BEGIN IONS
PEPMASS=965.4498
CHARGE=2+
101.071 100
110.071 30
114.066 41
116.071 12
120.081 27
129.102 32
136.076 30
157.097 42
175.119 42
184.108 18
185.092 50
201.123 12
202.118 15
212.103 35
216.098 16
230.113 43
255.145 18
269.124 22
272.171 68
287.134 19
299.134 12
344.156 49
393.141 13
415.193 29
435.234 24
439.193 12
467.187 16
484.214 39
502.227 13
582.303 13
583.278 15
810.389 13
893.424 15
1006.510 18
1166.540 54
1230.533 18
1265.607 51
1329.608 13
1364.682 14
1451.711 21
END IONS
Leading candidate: (+57.02)-ATGGASVVC(+57.02)LM(+15.99)NNFYPR, moderate, 75%
Observed mass: 1928.885 Da
Peak identities: 101.071 is a1 | 120.081 is immonium F | 136.076 is immonium Y | 175.119 is y1 | 202.118 is a2 | 212.103 is b2-H2O | 216.098 is internal TGG | 230.113 is b2 | 255.145 is y2-NH3 | 269.124 is b3-H2O | 272.171 is y2 | 287.134 is b3 | 344.156 is b4 | 415.193 is b5 | 435.234 is y3 | 484.214 is b6-H2O | 502.227 is b6 | 582.303 is y4 | 583.278 is b7-H2O | 810.389 is y6 | 893.424 is y7-CH4SO | 1006.510 is y8-CH4SO | 1166.540 is y9-CH4SO | 1230.533 is y9 | 1265.607 is y10-CH4SO | 1329.608 is y10 | 1364.682 is y11-CH4SO | 1451.711 is y12-CH4SO

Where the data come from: Material from Rattus norvegicus was analysed. Scent marks, urine or clitoral gland extracts diluted in 25 mM ammonium bicarbonate, in-solution trypsin digestion; nanoLC C18 (50 cm) 3-40% acetonitrile gradient, Q Exactive or Q Exactive HF, DDA top-10 HCD, label-free quantification. Recorded for this sample: method: nanoLC-MS/MS, data-dependent acquisition, label-free. The peptides result from digestion with trypsin.